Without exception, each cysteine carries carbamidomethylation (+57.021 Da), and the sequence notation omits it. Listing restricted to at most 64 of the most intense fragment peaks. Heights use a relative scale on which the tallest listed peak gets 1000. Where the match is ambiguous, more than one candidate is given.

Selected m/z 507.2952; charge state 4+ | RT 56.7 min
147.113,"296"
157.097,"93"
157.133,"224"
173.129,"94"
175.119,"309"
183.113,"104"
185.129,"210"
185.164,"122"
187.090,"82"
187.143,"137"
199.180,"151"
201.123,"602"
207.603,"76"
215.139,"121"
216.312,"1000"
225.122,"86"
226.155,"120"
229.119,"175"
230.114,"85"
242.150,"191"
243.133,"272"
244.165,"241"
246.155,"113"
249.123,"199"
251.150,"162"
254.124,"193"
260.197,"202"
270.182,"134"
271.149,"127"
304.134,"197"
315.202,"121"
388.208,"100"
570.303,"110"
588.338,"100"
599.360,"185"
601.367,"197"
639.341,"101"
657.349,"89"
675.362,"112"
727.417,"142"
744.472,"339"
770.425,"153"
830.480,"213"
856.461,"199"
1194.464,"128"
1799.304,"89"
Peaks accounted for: 147.113 -> y1 | 315.202 -> y3 | 599.360 -> y6 | 727.417 -> y7 | 856.461 -> y8 | 251.150 -> b2 | 388.208 -> b3 | 675.362 -> b6 | 201.123 -> y2-NH3 | 657.349 -> b6-H2O | 770.425 -> b7-H2O | 270.182 -> int. LGV
Hits:
1) IHHLSSLLGVLEQGRAPAK - 0.90
Elemental formula: C90H152N28O25; Precursor error: +1.7 ppm; Share of listed intensity explained: 27%; Backbone bonds with an ion: 8 of 18; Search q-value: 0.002; Residues the ladder does not order: I1-H2, L4-S6, L7-L11, G14-A16, P17-A18

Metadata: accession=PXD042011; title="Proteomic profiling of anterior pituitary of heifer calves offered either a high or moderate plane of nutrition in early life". Source organism: Bos taurus. Sample details: material: anterior pituitary; time: 21 weeks of age. Protein digestion was performed with trypsin. The spectra come from Q Exactive HF, and fragmentation was by HCD.